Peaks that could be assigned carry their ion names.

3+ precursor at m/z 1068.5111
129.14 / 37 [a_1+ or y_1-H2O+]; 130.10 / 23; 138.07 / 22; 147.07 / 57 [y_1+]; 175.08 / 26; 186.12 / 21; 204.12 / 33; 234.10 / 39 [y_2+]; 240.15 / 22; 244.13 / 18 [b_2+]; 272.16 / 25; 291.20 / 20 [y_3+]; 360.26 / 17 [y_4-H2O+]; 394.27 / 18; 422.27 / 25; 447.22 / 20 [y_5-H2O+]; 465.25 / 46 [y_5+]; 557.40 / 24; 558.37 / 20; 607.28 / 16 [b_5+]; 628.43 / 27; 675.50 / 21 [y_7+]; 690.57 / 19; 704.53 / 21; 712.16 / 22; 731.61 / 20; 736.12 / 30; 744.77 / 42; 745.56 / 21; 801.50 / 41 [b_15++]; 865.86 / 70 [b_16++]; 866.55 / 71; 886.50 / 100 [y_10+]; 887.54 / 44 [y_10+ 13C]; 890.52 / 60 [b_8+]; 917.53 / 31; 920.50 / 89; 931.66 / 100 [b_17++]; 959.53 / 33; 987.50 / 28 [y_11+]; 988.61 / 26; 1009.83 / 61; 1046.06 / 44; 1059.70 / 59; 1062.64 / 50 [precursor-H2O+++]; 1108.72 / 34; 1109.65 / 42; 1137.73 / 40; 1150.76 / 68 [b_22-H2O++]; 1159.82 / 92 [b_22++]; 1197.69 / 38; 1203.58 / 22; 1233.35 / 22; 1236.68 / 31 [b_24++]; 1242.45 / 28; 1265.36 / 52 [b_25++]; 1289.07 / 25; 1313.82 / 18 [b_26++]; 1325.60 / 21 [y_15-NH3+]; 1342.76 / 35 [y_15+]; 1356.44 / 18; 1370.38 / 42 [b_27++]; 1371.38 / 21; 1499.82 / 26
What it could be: {"RSPEHLGLPQSQSALEMPNGSTPGGPISSGSQ": "strong, 90%"}
Modified residues: none
Cleavages seen: 15 of 31
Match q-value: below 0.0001
Source protein: Serine/threonine-protein phosphatase 6 regulatory subunit 1 (Ppp6r1, Q7TSI3)
Protein's organism: Mus musculus
Precursor neutral mass: 3202.511 Da

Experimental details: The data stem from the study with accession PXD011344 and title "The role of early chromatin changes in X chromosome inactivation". Sample species: Mus musculus. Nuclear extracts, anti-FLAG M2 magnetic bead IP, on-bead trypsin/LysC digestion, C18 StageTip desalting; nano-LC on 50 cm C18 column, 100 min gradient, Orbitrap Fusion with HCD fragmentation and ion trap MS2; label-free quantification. Protease used: trypsin. The instrument in this experiment was Orbitrap Fusion; ions were fragmented by HCD. Fragment tolerance: 0.5 m/z.